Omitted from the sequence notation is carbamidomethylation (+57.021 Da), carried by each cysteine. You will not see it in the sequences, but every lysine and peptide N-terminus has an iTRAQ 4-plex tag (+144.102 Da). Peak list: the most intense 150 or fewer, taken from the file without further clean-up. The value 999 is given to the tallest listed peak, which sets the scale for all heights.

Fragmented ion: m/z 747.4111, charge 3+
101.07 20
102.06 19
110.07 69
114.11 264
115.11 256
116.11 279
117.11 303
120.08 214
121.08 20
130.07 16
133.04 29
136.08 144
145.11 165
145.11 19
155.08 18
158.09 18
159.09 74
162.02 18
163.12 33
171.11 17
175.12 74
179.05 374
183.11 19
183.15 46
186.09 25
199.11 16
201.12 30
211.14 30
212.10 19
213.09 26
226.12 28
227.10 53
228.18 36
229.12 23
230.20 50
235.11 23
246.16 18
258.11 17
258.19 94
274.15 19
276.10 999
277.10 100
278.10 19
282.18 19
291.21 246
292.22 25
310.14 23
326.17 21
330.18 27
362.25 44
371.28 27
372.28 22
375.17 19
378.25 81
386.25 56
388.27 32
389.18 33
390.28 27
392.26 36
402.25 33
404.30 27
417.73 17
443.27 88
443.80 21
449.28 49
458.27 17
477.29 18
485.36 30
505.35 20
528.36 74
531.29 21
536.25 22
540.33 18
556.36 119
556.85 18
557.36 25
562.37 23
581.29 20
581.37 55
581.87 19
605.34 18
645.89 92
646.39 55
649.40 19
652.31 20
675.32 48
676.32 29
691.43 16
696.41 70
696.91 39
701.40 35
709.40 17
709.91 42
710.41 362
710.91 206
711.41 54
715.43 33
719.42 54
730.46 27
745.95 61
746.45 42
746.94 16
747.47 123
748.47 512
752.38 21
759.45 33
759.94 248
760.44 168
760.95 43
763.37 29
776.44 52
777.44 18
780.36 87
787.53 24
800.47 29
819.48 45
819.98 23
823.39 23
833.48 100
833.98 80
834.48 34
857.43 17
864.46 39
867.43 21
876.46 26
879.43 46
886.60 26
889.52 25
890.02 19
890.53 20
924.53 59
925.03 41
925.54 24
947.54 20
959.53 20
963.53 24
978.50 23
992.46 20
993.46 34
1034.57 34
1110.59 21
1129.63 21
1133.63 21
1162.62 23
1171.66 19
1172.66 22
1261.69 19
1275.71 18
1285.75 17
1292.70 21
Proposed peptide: IQGLYGIKEEVFLSVPC (prob. 99%)
Modifications: only the fixed ones
Formula: C98[13C]6H166N22[15N]2O28S
Theoretical neutral mass: 2239.2166 Da
Precursor mass error: -2.3 ppm
Bond coverage: 15 of 16
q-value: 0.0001
Protein match: L-lactate dehydrogenase (Ldhal6b, Q8BVP2)
Precursor neutral mass: 2239.211 Da
Peptide ends: one end was not made by the enzyme
Assignments: [(276.10, "y2"), (179.05, "y1"), (710.41, "b10^2"), (117.11, "reporter ion"), (116.11, "reporter ion"), (114.11, "reporter ion"), (115.11, "reporter ion"), (759.94, "b11^2"), (120.08, "imm F"), (710.91, "b10^2 iso1"), (760.44, "b11^2 iso1"), (145.11, "intact tag"), (136.08, "imm Y"), (556.36, "b4"), (277.10, "y2 iso1"), (833.48, "b12^2"), (258.19, "b1"), (645.89, "b9^2"), (443.27, "b3"), (833.98, "b12^2 iso1"), (528.36, "a4"), (924.53, "b14-H2O^2"), (386.25, "b2"), (646.39, "b9^2 iso1"), (581.37, "b8^2"), (719.42, "b5"), (711.41, "b10^2 iso2"), (776.44, "b6"), (230.20, "a1"), (760.95, "b11^2 iso2"), (925.03, "b14-H2O^2 iso1"), (834.48, "b12^2 iso2"), (402.25, "internal KE"), (201.12, "internal LS"), (133.04, "imm C(cam)"), (889.52, "b7"), (557.36, "b4 iso1"), (186.09, "internal QG"), (925.54, "b14-H2O^2 iso2"), (229.12, "internal EV"), (531.29, "internal KEE"), (890.53, "b7 iso1"), (101.07, "imm Q"), (121.08, "imm F iso1"), (581.87, "b8^2 iso1"), (183.11, "internal LS-H2O"), (102.06, "imm E"), (375.17, "y3"), (158.09, "internal QG-CO"), (171.11, "internal GL"), (691.43, "a5")]

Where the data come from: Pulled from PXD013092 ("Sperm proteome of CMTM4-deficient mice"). The biological source of the sample is Mus musculus. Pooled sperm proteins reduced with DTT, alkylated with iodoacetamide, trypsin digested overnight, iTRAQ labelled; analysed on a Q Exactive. Recorded for this sample: material: sperm; itraq mix: Cmtm4 knockout and wild type. Proteins were subjected to digestion with trypsin. Tandem mass spectra were obtained on Q Exactive.